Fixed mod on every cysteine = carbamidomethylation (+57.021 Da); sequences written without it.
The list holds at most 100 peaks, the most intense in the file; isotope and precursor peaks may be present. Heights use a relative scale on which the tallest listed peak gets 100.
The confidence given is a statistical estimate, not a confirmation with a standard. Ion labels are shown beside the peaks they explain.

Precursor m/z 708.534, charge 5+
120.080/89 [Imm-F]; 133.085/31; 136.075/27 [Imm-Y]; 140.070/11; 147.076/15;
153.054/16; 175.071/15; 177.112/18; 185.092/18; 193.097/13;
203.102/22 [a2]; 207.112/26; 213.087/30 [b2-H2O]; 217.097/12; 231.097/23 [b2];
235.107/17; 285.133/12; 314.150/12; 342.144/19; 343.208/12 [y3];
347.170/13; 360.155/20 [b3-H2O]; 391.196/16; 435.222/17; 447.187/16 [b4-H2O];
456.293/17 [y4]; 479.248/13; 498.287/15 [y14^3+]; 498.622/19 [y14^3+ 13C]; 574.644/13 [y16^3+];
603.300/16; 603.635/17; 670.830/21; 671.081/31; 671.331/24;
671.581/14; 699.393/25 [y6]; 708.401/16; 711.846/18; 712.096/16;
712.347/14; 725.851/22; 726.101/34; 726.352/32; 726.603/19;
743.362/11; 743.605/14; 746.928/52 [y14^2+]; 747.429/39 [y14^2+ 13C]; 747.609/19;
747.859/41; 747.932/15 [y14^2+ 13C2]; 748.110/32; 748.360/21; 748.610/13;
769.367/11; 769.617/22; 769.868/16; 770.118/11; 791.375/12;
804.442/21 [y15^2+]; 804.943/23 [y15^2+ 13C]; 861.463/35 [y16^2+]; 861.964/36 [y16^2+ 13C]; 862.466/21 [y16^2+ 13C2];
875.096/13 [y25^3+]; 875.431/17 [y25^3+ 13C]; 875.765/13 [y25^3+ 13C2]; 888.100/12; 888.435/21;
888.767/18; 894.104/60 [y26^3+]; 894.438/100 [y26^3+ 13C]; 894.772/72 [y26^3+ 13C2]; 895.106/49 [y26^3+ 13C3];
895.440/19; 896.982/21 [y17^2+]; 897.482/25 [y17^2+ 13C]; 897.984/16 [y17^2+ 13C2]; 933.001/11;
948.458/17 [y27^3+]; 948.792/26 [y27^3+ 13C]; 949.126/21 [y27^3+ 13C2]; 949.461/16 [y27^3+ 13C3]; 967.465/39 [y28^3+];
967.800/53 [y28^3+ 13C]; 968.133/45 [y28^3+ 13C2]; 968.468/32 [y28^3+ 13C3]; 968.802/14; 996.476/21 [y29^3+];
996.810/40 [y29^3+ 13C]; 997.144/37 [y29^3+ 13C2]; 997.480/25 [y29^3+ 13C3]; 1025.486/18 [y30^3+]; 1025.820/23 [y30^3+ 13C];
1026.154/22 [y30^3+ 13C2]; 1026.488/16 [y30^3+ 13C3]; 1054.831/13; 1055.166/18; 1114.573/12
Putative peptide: ETFSSSGYGGSDHTDFAANDGGQRLPGKGWIAPR
Reliability: 99%
Close rivals: none
Share of listed intensity explained: 60%
Cleavages seen: 14 of 33
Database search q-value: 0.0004

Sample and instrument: Proteolysis: trypsin. How were the spectra acquired? On Orbitrap Fusion, using HCD.